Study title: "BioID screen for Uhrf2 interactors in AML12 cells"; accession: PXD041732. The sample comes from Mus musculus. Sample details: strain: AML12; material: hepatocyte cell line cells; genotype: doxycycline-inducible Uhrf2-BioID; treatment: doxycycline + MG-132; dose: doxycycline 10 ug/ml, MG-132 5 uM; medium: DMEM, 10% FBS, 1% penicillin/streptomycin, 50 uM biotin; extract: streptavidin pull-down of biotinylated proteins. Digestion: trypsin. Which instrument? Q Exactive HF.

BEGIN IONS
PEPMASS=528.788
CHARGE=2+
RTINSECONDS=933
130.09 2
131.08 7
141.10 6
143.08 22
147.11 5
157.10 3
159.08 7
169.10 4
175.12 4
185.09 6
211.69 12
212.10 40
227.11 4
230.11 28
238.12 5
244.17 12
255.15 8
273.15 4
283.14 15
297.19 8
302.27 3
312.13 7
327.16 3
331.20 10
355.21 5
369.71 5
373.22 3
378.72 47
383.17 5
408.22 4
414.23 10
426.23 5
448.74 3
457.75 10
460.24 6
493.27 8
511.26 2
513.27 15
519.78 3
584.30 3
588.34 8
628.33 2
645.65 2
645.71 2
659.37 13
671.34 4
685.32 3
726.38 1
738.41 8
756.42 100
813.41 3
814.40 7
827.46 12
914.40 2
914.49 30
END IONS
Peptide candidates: {"AASAPAKESPK": "firm"}
PTMs: none
Chemical formula: C45H77N13O16
Theoretical neutral mass: 1055.5611 Da
Explained intensity: 84%
Protein match: Treacle protein (Tcof1, O08784)
Position in protein: 786-796
Taxon: Mus musculus
Neutral mass: 1055.561 Da
Residues the ladder does not order: none
Fragment assignments: y1-NH3 (130.09) | internal AS-CO (131.08) | internal AP-CO (141.10) | b2 (143.08) | y1 (147.11) | internal SP-CO (157.10) | internal AS (159.08) | internal AP (169.10) | internal SP (185.09) | b3-H2O (212.10) | b3 (230.11) | y2 (244.17) | b4-H2O (283.14) | internal PAK (297.19) | internal ASAP (327.16) | y3 (331.20) | y7-H2O++ (369.71) | y7++ (378.72) | y8++ (414.23) | internal PAKE (426.23) | y9-H2O++ (448.74) | y9++ (457.75) | y4 (460.24) | y10++ (493.27) | internal PAKES (513.27) | precursor-H2O++ (519.78) | y5 (588.34) | y6 (659.37) | b8 (726.38) | y7-H2O (738.41) | y7 (756.42) | b9 (813.41) | y8 (827.46) | y9 (914.49)